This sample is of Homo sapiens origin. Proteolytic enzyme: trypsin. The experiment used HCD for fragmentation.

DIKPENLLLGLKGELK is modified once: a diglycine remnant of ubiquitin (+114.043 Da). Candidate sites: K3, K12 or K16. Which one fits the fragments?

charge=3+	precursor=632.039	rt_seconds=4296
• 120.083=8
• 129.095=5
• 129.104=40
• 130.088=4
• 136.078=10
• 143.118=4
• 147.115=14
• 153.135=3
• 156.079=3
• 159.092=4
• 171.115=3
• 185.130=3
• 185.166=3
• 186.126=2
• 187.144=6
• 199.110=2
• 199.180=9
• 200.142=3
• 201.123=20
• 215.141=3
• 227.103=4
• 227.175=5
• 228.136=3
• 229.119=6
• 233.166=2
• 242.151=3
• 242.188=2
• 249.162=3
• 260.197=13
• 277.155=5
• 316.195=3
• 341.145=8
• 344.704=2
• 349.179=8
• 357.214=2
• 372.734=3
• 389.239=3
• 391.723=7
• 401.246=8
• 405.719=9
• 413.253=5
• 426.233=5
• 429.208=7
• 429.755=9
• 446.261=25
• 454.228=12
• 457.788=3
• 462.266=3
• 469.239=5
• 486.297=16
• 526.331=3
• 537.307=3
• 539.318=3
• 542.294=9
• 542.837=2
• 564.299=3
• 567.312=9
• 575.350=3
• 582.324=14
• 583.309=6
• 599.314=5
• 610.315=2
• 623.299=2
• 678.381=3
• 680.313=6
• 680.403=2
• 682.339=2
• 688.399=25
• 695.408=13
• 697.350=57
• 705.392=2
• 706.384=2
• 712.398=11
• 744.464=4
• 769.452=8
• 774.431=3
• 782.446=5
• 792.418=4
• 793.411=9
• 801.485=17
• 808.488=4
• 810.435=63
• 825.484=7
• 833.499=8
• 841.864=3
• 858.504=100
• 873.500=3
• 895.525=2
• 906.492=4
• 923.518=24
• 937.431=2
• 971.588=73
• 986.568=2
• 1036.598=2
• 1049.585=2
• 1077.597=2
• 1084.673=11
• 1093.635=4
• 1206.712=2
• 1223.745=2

K12 fits y1 at 147.115, y2 at 260.197 and y4 at 446.261; the alternative, K16, fails to. The site that agrees with b7 at 810.435, y7 at 858.504 and y8 at 971.588 is K12 and not K3. Modification site K12, peptide DIKPENLLLGLK[+114.0429]GELK.

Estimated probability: 99%
Marked peaks:
y1-H2O: 129.104
y1-NH3: 130.088
internal LG-CO: 143.118
y1: 147.115
internal LG: 171.115
internal PE-CO: 199.110
internal LL-CO: 199.180
internal NL-CO: 200.142
a2: 201.123
internal PE: 227.103
internal LL: 227.175
internal NL: 228.136
b2: 229.119
y2-H2O: 242.188
y2: 260.197
internal PEN: 341.145
y5^2+: 344.704
b6^2+: 349.179
b3: 357.214
y3: 389.239
y6^2+: 401.246
b7^2+: 405.719
internal GLK[+114.0429]: 413.253
internal K[+114.0429]GE: 429.208
y7^2+: 429.755
y4: 446.261
internal PENL: 454.228
b8^2+: 462.266
internal KPEN: 469.239
y8^2+: 486.297
internal LGLK[+114.0429]: 526.331
internal LK[+114.0429]GE: 542.294
y9^2+: 542.837
internal PENLL: 567.312
b5: 583.309
internal PENLLL: 680.403
y5: 688.399
b6: 697.350
y13^2+: 769.452
a7: 782.446
b7-H2O: 792.418
b7-NH3: 793.411
y6: 801.485
b7: 810.435
y14^2+: 833.499
y7: 858.504
a8: 895.525
b8-NH3: 906.492
b8: 923.518
y8: 971.588
b9: 1036.598
y9: 1084.673
b10: 1093.635
b11: 1206.712